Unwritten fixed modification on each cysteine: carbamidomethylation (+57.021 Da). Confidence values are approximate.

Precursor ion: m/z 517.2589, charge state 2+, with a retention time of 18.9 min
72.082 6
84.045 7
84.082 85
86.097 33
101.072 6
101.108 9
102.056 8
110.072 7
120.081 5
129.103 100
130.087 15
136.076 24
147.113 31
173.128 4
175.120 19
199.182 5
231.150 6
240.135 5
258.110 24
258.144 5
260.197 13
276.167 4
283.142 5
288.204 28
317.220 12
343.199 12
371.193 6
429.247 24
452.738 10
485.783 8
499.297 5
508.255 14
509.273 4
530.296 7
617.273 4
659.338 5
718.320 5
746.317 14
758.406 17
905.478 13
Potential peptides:
- EREMAEIR (confidence 98%)
Modifications: none
Chemical formula: C41H72N14O15S
Calculated mass: 1032.5022 Da
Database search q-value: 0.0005
Species: Homo sapiens
Stretches of unproven order: R2-A5
Identified fragments: 175.12: y1+, 288.20: y2+, 452.74: y7++, 617.27: b5+, 746.32: b6+, 102.06: a1+, 718.32: a6+, 508.26: p-H2O++, 84.05: imm. E-H2O, 86.10: imm. L/I
Another precursor seems to contribute: KFVETPGQK, 2+, precursor 517.29. Ions: 147.11: y1+, 429.25: y4+, 530.30: y5+, 659.34: y6+, 758.41: y7+, 905.48: y8+

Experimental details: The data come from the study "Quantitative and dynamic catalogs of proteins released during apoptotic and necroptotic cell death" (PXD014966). Sample organism: Homo sapiens. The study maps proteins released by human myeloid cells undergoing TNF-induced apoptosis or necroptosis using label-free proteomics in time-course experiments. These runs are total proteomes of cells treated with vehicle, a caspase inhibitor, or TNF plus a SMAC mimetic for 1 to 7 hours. Conditions of this sample: time: 1 h; method: label-free. The digest was prepared with trypsin. The peptide ions were fragmented by HCD.